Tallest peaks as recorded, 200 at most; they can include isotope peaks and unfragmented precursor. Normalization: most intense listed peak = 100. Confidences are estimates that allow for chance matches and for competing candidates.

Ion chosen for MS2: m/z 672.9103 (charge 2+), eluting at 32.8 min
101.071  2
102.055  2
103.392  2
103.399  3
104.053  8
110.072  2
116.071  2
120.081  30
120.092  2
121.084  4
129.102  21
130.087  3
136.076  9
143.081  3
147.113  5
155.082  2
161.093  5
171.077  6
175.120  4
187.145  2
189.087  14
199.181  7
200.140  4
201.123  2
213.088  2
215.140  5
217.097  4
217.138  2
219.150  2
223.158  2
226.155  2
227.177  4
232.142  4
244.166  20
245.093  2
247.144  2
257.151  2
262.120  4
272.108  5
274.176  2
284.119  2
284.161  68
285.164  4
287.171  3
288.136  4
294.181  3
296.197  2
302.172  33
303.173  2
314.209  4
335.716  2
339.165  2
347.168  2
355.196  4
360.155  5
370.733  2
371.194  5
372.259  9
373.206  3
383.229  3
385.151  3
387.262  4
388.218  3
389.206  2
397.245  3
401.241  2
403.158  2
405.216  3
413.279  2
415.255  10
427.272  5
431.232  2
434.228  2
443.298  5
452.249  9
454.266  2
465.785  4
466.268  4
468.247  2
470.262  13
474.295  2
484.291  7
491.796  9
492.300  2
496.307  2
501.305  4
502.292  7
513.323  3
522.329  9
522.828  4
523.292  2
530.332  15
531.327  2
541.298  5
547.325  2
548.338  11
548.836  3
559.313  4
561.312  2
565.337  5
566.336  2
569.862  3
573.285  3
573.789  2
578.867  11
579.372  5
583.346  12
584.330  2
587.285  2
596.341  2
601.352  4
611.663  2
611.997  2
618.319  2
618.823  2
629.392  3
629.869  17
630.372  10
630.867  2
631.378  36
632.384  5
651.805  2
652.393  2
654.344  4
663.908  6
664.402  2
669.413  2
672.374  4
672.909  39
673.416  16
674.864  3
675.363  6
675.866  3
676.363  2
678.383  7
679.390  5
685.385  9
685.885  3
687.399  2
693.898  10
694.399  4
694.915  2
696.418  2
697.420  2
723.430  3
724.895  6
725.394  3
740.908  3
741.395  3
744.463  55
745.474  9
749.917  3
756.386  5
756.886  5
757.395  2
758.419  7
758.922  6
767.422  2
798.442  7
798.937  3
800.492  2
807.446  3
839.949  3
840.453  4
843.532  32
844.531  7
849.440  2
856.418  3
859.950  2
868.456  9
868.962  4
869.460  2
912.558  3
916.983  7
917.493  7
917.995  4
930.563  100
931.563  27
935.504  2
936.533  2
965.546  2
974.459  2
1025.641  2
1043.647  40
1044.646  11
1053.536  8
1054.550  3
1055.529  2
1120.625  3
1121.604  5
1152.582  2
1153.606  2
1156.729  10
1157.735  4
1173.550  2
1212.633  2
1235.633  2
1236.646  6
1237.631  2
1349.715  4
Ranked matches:
- STLLSVLTSAKPK | 0.99
Mods: none
Chemical formula: C60H109N15O19
Precursor mass error: +2.7 ppm
Bond coverage: 12 of 12
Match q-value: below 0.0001
Protein: GTPase Obg (obg, F0REG0)
Protein positions: 176-188
Ion assignments: 129.102 y1-H2O | 130.087 y1-NH3 | 147.113 y1 | 161.093 a2 | 171.077 b2-H2O | 187.145 internal TL-CO | 189.087 b2 | 199.181 internal LL-CO | 200.140 internal AK | 201.123 internal LS | 215.140 internal TL | 226.155 y2-H2O | 227.177 internal LL | 244.166 y2 | 274.176 a3 | 284.161 b3-H2O | 285.164 b3-H2O isotope | 287.171 internal SAK | 296.197 internal LLS-H2O | 302.172 b3 | 303.173 b3 isotope | 314.209 internal LLS | 372.259 y3 | 373.206 internal LTSA | 387.262 a4 | 388.218 internal TSAK | 397.245 b4-H2O | 401.241 internal SVLT | 413.279 internal LLSV | 415.255 b4 | 443.298 y4 | 465.785 y9 2+ | 474.295 a5 | 502.292 b5 | 513.323 y10-H2O 2+ | 522.329 y10 2+ | 522.828 y10 2+ isotope | 530.332 y5 | 569.862 y11-H2O 2+ | 578.867 y11 2+ | 579.372 y11 2+ isotope | 583.346 b6-H2O | 601.352 b6 | 629.392 y12 2+ | 631.378 y6 | 632.384 y6 isotope | 663.908 prec-H2O 2+ | 672.909 prec 2+ | 673.416 prec 2+ isotope | 744.463 y7 | 843.532 y8 | 844.531 y8 isotope | 912.558 y9-H2O | 930.563 y9 | 931.563 y9 isotope | 1025.641 y10-H2O | 1043.647 y10 | 1044.646 y10 isotope | 1156.729 y11 | 1157.735 y11 isotope

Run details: Species listed for the study: Cellulophaga lytica and Pseudosulfitobacter pseudonitzschiae. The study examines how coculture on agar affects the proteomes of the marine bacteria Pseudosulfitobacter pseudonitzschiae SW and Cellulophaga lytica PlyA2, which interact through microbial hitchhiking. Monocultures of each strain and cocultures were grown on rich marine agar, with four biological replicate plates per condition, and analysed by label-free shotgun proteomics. Experimental condition: material: cells from agar colonies; medium: RMAR agar (1.2% agar). Protein digestion was performed with trypsin. Instrument: Orbitrap Exploris 480, HCD.